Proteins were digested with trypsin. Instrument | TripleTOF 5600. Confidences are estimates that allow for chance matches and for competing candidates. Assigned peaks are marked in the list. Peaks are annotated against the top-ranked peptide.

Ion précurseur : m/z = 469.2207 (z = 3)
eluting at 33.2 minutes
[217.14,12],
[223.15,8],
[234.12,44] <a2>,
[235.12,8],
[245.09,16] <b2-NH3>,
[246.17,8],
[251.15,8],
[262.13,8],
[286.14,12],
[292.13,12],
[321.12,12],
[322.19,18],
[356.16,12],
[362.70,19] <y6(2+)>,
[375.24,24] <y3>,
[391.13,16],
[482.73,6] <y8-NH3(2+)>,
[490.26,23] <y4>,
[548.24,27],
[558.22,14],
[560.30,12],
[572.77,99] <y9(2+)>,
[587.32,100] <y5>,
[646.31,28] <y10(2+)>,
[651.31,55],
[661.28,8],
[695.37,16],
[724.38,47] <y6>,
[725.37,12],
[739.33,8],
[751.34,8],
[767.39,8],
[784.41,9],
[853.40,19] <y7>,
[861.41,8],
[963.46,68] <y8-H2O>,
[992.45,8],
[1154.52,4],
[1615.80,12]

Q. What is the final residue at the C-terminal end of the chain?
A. It is arginine (R).

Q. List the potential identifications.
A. NFYQEHPDVTR (99%)